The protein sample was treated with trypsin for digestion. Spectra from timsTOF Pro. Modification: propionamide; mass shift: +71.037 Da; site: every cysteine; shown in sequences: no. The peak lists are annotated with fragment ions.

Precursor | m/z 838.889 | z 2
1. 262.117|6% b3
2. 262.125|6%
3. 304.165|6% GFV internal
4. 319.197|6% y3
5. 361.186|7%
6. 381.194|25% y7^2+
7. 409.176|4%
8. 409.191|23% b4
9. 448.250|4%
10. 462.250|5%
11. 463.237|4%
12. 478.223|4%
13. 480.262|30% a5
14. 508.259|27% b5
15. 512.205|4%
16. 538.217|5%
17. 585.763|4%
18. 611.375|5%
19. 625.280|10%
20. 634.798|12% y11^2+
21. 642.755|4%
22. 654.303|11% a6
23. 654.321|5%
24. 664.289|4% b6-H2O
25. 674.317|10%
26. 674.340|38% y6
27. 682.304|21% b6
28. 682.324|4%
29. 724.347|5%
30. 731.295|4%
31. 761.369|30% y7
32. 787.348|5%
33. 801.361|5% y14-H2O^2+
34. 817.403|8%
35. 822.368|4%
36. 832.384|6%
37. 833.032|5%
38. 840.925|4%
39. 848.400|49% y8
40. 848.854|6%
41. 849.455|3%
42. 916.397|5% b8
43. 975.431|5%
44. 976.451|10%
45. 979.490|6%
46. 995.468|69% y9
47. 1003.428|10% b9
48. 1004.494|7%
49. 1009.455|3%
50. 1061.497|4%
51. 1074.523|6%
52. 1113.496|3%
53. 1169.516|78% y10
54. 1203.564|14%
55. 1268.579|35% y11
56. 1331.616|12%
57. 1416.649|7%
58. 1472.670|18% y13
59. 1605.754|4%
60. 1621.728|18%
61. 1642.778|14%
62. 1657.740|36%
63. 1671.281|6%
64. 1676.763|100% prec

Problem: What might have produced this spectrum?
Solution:
1. GFGFVCFSSPEEATK | almost certain